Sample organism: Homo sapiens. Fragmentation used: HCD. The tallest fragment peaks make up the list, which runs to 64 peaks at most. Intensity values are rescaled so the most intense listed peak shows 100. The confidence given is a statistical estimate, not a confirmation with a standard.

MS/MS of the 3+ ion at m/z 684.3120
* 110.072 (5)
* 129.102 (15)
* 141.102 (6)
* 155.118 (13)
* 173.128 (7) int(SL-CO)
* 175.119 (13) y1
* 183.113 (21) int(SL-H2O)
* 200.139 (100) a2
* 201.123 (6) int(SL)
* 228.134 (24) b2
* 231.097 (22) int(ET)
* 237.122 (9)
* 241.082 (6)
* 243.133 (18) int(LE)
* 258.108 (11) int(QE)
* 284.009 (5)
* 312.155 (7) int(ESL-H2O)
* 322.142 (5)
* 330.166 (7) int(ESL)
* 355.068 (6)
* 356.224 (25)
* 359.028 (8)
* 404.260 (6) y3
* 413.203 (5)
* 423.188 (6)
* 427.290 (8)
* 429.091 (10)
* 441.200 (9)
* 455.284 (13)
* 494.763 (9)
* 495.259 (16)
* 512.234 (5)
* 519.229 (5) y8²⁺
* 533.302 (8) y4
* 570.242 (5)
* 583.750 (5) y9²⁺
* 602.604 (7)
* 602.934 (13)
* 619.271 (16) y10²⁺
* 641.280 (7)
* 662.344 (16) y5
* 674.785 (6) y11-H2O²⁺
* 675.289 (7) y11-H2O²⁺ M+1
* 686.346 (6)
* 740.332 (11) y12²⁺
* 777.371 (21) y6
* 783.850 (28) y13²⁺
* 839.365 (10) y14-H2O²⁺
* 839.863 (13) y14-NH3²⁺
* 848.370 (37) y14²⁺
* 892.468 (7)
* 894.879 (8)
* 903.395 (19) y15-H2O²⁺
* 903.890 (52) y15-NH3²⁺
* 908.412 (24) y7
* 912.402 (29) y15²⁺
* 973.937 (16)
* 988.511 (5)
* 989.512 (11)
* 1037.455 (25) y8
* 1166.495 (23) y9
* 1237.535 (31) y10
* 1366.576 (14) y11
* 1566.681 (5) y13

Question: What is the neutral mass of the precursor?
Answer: A neutral mass of 2049.914 Da follows from (m/z − 1.00728) × 3.

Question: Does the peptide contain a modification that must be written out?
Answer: The answer is no.

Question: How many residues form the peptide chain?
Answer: It contains 17 residues.

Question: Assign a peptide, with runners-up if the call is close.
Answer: NLQESLEAEEMDEETKR
Estimated probability: 99%

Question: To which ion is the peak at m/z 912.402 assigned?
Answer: That peak, m/z 912.402, is y15²⁺: the last 15 residues (QESLEAEEMDEETKR), charge 2+.

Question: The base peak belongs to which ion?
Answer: The peak at m/z 200.139 belongs to a2, i.e. the first 2 residues (NL), charge 1+, minus CO.

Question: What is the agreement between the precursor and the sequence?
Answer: Calculated m/z: 684.3126; error: -0.9 ppm.

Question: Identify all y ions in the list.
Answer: y1, y3, y4, y5, y6, y7, y8, y9, y10, y11, y12, y13, y14 and y15.